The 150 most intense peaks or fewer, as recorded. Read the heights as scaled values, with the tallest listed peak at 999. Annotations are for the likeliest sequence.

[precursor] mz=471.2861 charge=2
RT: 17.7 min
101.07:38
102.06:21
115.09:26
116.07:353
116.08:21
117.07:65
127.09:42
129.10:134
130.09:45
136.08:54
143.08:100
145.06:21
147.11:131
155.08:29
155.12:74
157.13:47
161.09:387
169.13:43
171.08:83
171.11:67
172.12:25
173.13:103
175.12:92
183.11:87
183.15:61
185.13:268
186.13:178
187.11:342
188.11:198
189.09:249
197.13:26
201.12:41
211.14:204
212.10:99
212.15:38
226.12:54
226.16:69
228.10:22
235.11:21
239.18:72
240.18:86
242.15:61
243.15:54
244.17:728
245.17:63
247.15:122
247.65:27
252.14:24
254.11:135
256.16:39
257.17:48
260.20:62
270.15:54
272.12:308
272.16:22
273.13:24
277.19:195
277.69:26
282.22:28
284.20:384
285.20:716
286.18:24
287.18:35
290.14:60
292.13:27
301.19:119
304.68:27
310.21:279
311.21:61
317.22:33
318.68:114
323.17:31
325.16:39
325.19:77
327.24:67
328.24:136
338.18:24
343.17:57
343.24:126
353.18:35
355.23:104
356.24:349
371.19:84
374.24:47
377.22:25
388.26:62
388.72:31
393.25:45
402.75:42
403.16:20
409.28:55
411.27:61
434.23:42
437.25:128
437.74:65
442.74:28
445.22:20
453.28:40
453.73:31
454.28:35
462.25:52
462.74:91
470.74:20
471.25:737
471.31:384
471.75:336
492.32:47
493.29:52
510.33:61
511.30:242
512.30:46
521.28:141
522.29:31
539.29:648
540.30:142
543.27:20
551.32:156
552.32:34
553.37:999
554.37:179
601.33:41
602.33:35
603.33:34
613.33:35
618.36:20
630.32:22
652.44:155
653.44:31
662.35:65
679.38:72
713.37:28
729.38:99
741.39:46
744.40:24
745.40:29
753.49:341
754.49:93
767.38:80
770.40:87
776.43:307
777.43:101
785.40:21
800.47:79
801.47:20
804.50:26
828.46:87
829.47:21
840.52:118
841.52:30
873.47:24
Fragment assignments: 147.11 (y1), 244.17 (y2), 343.24 (y3), 553.37 (y5), 277.19 (y5++), 652.44 (y6), 753.49 (y7), 840.52 (y8), 189.09 (b2), 290.14 (b3), 129.10 (y1-H2O), 130.09 (y1-NH3), 226.16 (y2-H2O), 171.08 (b2-H2O), 272.12 (b3-H2O), 371.19 (b4-H2O), 161.09 (a2), 310.21 (VPI internal), 409.28 (VPIV internal), 245.17 (y2 isotope), 273.13 (b3-H2O isotope), 277.69 (y5++ isotope), 311.21 (VPI internal isotope), 554.37 (y5 isotope), 653.44 (y6 isotope), 754.49 (y7 isotope), 841.52 (y8 isotope)
Top hit: TSTVPIVPK
Match confidence: 99%
Not ruled out: -
Modifications: none; Molecular formula: C43H76N10O13; Theoretical neutral mass: 940.5593 Da; Intensity explained: 31%; Protein match: L-fucose transporter (Amuc_1833, B2UN40); Location: 6-14; Observed mass: 940.558 Da
Likely also present: EGRPVPPQYAGLK, 3+, precursor 471.26. Ions: 260.20 (y2), 317.22 (y3), 343.17 (b3), 388.26 (y4), 539.29 (b5), 551.32 (y5), 679.38 (y6), 776.43 (y7)

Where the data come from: The sample was sourced from Akkermansia muciniphila ATCC BAA-835. Conditions of this sample: strain: MucT (ATCC BAA-835); material: cells; medium: basal medium; treatment: vehicle control; time: 12 h. Digestion protease: trypsin. Mass spectrometer Orbitrap Exploris 480, fragmentation HCD.